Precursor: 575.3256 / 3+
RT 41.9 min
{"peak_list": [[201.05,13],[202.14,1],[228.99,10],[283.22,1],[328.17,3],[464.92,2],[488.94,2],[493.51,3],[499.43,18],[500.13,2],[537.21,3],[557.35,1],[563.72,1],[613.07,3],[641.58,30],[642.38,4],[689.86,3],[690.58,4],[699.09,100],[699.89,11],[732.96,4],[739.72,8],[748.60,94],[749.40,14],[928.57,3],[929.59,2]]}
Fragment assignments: 928.57 [y8], 464.92 [y8++], 613.07 [y11++ +APK], 641.58 [y12++ +G], 699.09 [y13++ +D], 748.60 [y14++ +V], 499.43 [y14+++], 537.21 [y15+++ +L], 228.99 [b2 +DL], 328.17 [b3 +V], 500.13 [b5 +DG], 201.05 [a2], 929.59 [y8 isotope]
Candidate sequences:
1. DLVDGAPKPLKENISK, probability 0.90
PTMs: none
Formula: C76H130N20O25
Theoretical neutral mass: 1722.9516 Da
Precursor mass error: +2.0 ppm
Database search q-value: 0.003
Protein: Large ribosomal subunit protein bL12 (rplL, A0A7W7ZAJ9)
Residues: 89-104
Neutral mass: 1722.955 Da
Order not fixed by the main ion series: A6-K8, P9-K16

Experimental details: Organism of origin: Granulicella sp. Sample details: strain: 5B5; genome: CP046444; material: cells (cytosolic protein extract); time: day 4 of growth; medium: PSYL5 medium. Proteolysis: trypsin. The fragmentation method was CID, and the measurements were made on LTQ Orbitrap Velos. Fragments were measured at unit resolution, so match them within 0.5 m/z.